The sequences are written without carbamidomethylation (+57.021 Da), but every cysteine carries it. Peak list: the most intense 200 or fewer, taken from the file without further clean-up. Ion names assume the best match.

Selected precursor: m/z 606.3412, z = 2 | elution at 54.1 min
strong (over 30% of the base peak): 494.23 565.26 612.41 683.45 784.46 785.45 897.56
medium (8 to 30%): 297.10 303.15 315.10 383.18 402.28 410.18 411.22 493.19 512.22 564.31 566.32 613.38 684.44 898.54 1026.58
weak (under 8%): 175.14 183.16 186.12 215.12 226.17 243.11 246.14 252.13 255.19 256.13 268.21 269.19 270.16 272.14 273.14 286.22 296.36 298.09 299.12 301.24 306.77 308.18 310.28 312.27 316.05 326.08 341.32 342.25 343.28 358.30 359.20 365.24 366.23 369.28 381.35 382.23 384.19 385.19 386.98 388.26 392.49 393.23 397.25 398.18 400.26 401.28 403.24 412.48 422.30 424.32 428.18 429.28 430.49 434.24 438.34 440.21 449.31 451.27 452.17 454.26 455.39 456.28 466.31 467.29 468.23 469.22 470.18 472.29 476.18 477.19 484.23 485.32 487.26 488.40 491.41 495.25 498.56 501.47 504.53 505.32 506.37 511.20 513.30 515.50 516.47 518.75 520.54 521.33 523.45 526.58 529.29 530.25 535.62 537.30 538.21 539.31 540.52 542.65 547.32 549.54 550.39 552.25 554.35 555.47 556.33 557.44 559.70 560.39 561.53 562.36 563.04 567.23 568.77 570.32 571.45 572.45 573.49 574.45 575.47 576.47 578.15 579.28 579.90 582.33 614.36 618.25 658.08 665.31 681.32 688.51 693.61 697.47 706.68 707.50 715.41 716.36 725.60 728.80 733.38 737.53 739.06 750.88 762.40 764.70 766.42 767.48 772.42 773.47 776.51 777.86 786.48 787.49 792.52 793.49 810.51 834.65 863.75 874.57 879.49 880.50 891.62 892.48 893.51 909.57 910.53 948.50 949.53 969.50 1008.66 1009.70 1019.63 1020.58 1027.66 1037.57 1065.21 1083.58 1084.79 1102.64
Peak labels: 303.15 [y(3)], 402.28 [y(4)], 612.41 [y(6)], 306.77 [y(6)²⁺], 683.45 [y(7)], 784.46 [y(8)], 897.56 [y(9)], 1026.58 [y(10)], 1083.58 [y(11)], 315.10 [b(3)], 428.18 [b(4)], 529.29 [b(5)], 909.57 [b(9)], 766.42 [y(8)-H2O], 880.50 [y(9)-NH3], 297.10 [b(3)-H2O], 410.18 [b(4)-H2O], 511.20 [b(5)-H2O], 512.22 [b(5)-NH3], 793.49 [b(8)-NH3], 891.62 [b(9)-H2O], 400.26 [a(4)], 403.24 [y(4) M+1], 429.28 [b(4) M+1], 513.30 [b(5)-NH3 M+1], 530.25 [b(5) M+1], 613.38 [y(6) M+1], 684.44 [y(7) M+1], 785.45 [y(8) M+1], 898.54 [y(9) M+1], 910.53 [b(9) M+1], 1027.66 [y(10) M+1]
ID: QGEITAPIVGAR
Confidence in the match: 0.99
Other contenders: none found
Chemical formula: C52H90N16O17 | Monoisotopic mass: 1210.6670 Da | Error: +0.7 ppm | Bond coverage: 8 of 11 | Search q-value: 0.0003 | Protein: DUF1410 domain-containing protein (mhp446, Q600K9) | Taxon: Mesomycoplasma hyopneumoniae | Precursor neutral mass: 1210.668 Da

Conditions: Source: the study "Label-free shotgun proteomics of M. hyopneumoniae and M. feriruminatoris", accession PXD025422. The study's record names Mesomycoplasma hyopneumoniae 232 and Mycoplasma feriruminatoris. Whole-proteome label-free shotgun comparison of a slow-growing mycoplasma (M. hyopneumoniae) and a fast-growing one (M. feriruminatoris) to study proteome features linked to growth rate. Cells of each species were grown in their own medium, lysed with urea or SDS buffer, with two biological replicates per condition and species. Experimental condition: strain: 232; material: cells; medium: Hayflick medium without glucose with 0.5% sodium pyruvate; time: 48 h growth. The sample was digested using trypsin. Precursors were fragmented using CID; instrument: LTQ Orbitrap Velos. Expect fragment mass errors of up to 0.5 m/z.